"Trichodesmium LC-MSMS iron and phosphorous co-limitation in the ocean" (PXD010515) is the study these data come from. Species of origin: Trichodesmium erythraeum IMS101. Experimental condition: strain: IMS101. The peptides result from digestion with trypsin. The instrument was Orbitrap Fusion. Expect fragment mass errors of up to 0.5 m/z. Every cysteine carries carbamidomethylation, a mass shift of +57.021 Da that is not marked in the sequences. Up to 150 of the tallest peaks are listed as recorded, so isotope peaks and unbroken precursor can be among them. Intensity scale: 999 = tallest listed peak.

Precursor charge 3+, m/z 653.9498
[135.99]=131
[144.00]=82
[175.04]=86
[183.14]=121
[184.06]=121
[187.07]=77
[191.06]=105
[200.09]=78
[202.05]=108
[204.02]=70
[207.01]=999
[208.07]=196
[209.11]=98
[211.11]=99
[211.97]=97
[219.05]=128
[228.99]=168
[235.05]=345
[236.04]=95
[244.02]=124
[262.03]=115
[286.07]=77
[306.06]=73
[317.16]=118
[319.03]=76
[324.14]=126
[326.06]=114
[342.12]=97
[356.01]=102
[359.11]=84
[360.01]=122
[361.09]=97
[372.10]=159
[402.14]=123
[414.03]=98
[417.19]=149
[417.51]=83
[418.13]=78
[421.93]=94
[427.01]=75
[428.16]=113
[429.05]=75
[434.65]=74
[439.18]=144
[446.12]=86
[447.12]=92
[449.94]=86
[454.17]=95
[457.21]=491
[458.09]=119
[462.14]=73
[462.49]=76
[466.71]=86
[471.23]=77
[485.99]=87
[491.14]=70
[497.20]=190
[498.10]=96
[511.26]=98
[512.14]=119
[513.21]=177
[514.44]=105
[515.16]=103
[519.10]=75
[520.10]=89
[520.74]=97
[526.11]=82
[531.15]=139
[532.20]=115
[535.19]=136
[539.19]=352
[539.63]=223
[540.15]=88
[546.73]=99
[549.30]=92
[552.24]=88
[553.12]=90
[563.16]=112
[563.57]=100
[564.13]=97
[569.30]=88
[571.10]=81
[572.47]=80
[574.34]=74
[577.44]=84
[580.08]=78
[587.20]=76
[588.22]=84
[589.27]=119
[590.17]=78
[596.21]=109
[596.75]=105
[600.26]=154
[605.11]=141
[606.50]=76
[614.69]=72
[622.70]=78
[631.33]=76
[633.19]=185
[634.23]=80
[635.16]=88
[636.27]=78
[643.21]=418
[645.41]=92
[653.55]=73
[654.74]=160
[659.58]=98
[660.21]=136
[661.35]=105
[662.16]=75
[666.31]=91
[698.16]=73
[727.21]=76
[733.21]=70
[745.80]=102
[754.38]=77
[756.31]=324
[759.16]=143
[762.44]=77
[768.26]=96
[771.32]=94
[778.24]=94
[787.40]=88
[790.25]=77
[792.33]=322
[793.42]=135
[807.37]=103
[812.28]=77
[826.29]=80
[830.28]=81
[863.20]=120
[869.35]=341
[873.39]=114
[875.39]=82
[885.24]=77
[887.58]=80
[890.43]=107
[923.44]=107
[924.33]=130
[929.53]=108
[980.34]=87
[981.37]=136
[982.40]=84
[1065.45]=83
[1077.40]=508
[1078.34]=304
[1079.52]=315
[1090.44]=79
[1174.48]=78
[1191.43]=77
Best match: SFAFNSDNPGMMEDNRK (confidence 99%)
Modified residues: none
Calculated mass: 1958.8251 Da
Mass error: +1.3 ppm
Backbone bonds with an ion: 9 of 16
Protein: magnesium chelatase (Tery_3224, Q10ZI2)
Protein positions: 1128-1144
Taxon: Trichodesmium erythraeum
Precursor neutral mass: 1958.828 Da
Marked peaks: a2 at 207.01, b2 at 235.05, b3 at 306.06, y3 at 417.19, y7^2 at 462.14, y4-17 at 515.16, b10^2 at 519.10, y4 at 532.20, y9^2 at 539.19, y10-18^2 at 587.20, y10^2 at 596.21, y13^2 at 754.38, y6 at 792.33, y6 iso1 at 793.42, y7 at 923.44, y8 or b9 at 980.34, y9 at 1077.40, y9 iso1 at 1078.34, y10-17 at 1174.48, y10 at 1191.43